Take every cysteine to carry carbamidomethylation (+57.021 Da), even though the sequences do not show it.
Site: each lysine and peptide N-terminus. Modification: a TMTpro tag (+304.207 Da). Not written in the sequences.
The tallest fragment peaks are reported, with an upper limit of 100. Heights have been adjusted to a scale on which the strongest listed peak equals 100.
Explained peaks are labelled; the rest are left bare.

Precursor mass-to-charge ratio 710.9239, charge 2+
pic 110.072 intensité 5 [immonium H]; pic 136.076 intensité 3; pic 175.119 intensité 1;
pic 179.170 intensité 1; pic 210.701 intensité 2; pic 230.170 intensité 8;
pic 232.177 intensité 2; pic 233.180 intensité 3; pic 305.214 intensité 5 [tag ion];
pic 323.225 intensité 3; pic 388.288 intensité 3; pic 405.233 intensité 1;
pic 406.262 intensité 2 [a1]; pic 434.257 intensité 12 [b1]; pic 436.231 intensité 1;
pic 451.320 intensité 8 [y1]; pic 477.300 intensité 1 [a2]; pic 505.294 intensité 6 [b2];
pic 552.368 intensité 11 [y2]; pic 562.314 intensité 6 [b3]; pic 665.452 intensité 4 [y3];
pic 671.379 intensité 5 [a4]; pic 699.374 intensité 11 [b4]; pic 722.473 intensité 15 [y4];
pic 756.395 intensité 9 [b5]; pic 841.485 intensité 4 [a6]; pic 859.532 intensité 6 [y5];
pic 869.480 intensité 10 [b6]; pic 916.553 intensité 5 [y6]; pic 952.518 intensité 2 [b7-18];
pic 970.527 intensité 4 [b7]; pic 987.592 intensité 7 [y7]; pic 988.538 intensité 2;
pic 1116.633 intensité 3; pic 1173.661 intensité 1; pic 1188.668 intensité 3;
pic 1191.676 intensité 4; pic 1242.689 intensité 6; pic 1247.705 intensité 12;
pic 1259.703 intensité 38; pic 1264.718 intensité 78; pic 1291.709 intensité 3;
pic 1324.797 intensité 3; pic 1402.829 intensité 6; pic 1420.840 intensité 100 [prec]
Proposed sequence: EAGHGITK, probability 0.99
Calculated mass: 1419.8331 Da; Mass error: +0.1 ppm; Matched intensity: 57%; Bonds covered: 7 of 7; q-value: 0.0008; Measured neutral mass: 1419.833 Da; Order not fixed by the main ion series: none

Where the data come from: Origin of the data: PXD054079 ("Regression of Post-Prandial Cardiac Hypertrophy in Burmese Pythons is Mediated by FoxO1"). Sample: Python bivittatus. Cleaved with trypsin. Run on Q Exactive HF-X. Fragments with a clear isotope pattern were recalculated as singly charged ions.